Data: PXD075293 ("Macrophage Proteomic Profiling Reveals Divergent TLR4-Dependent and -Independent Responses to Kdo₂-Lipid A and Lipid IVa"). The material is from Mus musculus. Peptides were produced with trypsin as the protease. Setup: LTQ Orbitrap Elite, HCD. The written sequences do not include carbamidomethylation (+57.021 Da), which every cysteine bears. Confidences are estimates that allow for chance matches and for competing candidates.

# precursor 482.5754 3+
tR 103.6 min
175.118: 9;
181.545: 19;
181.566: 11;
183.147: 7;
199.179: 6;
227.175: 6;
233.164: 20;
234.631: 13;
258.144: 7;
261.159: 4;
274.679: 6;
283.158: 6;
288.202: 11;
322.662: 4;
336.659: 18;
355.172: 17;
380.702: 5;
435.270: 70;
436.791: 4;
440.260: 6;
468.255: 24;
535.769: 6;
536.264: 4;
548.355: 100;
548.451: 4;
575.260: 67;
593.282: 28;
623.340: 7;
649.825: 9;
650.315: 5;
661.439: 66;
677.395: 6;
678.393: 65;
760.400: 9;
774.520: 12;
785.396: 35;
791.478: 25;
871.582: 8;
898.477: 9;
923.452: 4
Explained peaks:
y9++ 593.282
a2+ 233.164
y10++ 649.825
y6+ 760.400
y2-H2O+ 258.144
y5+ 623.340
y8++ 535.769
y6++ 380.702
b2+ 261.159
y7+ 923.452
Plausible peptides:
  FLDFYHSFLEK (0.90)
Mods: none
Formula: C72H96N14O18
Calculated monoisotopic mass: 1444.7027 Da
Cleavages seen: 6 of 10
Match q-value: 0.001
Protein's organism: Mus musculus
Precursor neutral mass: 1444.704 Da
Termini: one end was not made by the enzyme
Order not fixed by the main ion series: S7-K11